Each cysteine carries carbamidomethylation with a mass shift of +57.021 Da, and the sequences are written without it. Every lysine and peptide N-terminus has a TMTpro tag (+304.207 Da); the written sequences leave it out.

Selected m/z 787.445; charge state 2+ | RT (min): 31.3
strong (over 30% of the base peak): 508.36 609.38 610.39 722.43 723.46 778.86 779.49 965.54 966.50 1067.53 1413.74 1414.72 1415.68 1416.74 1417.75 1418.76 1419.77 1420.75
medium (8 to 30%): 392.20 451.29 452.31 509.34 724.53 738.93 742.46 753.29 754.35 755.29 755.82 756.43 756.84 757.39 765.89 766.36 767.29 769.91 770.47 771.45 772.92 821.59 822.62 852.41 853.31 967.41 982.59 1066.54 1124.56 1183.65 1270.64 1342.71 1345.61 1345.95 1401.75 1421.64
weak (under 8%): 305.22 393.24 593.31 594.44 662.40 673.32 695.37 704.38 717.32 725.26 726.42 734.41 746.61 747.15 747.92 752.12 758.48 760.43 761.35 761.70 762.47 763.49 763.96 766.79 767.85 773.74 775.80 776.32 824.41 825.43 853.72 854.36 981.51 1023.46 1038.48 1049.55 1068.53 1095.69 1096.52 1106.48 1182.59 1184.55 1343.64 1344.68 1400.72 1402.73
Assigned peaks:
508.36	y2 +GK
609.38	y3 +T
722.43	y4 +L
821.59	y5 +V
981.51	y6 +C
1095.69	y7 +N
1182.59	y8 +S
392.20	b1 +S
593.31	b3 +SN
753.29	b4 +C
852.41	b5 +V
965.54	b6 +L
1066.54	b7 +T
704.38	y4-H2O
1049.55	b7-NH3
1106.48	b8-NH3
824.41	a5
451.29	y1 or a2
778.86	prec-H2O++
393.24	b1 isotope
509.34	y2 isotope
Peptide: SSNCVLTGK
Certainty: 99%
Modifications: only the fixed ones; Molecular formula: C54[13C]14H118N14[15N]4O21S; Theoretical neutral mass: 1572.8791 Da; Matched intensity: 22%; Backbone bonds with an ion: 7 of 8; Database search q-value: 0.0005; Organism: Homo sapiens; Order not shown by the fragments: G8-K9

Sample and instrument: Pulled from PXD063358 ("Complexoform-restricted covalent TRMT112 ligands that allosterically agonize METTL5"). Sample from Homo sapiens. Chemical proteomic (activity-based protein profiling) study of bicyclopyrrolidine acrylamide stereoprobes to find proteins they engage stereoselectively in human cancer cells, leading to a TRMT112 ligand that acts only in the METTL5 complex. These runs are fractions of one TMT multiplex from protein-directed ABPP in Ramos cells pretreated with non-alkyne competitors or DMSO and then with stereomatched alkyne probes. Recorded for this sample: strain: Ramos; material: cells; extract: streptavidin enrichment of probe-labelled proteins (protein-directed ABPP); method: TMT multiplex, MS3, Orbitrap; multiplexed conditions: DMSO or competitors FWG-1A, FWG-1B, FWG-2A, FWG-2B (50 µM, 3 h) followed by alkyne probes FWG-3A, FWG-3B, FWG-4A, FWG-4B (10 µM, 1 h); fraction: 08. The peptides result from digestion with trypsin. Tandem mass spectra were obtained by CID. Fragments were measured at unit resolution, so match them within 0.5 m/z.